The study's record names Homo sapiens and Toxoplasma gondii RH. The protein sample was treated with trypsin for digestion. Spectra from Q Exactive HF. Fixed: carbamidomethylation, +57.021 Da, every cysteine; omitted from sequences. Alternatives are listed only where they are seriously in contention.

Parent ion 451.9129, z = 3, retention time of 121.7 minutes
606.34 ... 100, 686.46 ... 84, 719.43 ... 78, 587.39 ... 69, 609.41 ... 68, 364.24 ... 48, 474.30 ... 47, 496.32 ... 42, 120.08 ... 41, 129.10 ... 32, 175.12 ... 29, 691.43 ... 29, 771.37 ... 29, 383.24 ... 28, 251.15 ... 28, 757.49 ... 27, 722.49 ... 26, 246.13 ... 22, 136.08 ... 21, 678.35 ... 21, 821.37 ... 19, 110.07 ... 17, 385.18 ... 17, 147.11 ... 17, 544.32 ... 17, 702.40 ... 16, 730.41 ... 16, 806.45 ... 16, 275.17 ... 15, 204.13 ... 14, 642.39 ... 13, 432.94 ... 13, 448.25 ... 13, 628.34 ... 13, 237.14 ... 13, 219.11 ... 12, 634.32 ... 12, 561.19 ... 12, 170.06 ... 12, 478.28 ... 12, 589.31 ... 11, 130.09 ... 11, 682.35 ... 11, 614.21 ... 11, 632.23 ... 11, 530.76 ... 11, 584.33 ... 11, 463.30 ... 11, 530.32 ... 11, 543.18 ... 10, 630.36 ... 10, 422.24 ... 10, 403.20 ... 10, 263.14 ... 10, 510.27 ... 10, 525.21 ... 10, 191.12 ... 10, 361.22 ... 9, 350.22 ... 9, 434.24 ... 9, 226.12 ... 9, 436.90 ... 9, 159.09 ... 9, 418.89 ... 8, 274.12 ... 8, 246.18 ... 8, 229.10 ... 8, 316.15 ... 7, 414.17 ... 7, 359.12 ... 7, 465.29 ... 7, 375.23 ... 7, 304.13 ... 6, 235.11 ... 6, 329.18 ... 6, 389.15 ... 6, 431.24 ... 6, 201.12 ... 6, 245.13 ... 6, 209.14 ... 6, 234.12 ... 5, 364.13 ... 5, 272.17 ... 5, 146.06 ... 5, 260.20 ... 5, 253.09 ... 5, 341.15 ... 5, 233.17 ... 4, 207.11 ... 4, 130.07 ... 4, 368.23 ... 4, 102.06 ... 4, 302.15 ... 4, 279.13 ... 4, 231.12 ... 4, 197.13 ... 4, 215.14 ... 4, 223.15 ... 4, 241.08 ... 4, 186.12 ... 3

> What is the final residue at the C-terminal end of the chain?
That is lysine (K).

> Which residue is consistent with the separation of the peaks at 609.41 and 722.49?
The spacing comes out at 113.08. That corresponds to leucine or isoleucine (L/I), residue mass 113.08.

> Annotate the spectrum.
| m/z | ion |
|---|---|
| 147.11 | y1 |
| 246.18 | y2 |
| 383.24 | y3 |
| 496.32 | y4 |
| 609.41 | y5 |
| 722.49 | y6 |
| 274.12 | b2 |
| 389.15 | b3 |
| 561.19 | b5 |
| 632.23 | b6 |
| 129.10 | y1-H2O |
| 130.09 | y1-NH3 |
| 543.18 | b5-H2O |
| 246.13 | a2 |
| 110.07 | imm. H |

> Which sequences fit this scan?
CLDGDALLLHVK
Est. probability: 99%
Other possibilities: -

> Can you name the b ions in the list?
b2, b3, b5 and b6.

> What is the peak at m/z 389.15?
The peak at m/z 389.15 comes from b3, that is, the first 3 residues (CLD), charge 1+.

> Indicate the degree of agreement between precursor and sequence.
The computed m/z is 451.9114; the error is therefore +3.4 ppm.